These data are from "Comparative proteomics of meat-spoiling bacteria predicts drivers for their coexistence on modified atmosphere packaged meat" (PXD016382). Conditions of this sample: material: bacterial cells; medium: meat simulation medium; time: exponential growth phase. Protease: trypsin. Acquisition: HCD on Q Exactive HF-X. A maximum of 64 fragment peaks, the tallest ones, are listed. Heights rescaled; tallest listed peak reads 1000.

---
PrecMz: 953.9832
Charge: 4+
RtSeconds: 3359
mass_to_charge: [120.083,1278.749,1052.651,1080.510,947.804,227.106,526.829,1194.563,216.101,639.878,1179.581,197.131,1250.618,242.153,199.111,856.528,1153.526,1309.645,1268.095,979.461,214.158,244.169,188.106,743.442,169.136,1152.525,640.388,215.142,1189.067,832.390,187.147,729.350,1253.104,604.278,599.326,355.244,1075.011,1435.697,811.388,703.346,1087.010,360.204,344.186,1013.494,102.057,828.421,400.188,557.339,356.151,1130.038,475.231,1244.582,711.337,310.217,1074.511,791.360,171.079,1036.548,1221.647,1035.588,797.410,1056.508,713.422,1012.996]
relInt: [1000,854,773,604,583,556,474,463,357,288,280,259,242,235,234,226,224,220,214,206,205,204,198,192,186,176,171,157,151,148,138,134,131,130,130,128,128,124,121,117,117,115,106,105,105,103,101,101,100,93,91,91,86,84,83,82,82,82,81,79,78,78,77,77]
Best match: NTTTGDTLC(cam)DEKHPVILESM(ox)EFPEPVISVAIEPK, 0.90
Calculated mass: 3811.8536 Da
Intensity explained: 44%
Bonds covered: 11 of 33
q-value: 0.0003
Protein match: Elongation factor G (fusA, A0A1D2JVD7)
Protein positions: 380-413
Organism: Brochothrix thermosphacta
Order not shown by the fragments: N1-T2, T3-E18, P23-E24, P25-V26, S28-V29, A30-E32, P33-K34
Explained peaks: y2+ at 244.169, y5+ at 557.339, y7+ at 743.442, y8+ at 856.528, y10+ at 1052.651, y10++ at 526.829, y12+ at 1278.749, y12++ at 639.878, b2+ at 216.101, b18++ at 1012.996, b19++ at 1056.508, b20++ at 1130.038, b21++ at 1194.563, b22++ at 1268.095, b4-H2O+ at 400.188, a2+ at 188.106, int PVI at 310.217, immonium E at 102.057, immonium F at 120.083, b18++ isotope at 1013.494
Probably co-isolated: TLEEGQAVTFEVEDGQR/2 at m/z 954.47, with b2+ at 215.142, b3+ at 344.186, y3+ at 360.204, y4+ at 475.231, y5+ at 604.278, y6+ at 703.346, b7+ at 729.350, b8+ at 828.421, y7+ at 832.390, y8+ at 979.461, y9+ at 1080.510, y10+ at 1179.581, y11+ at 1250.618, y13+ at 1435.697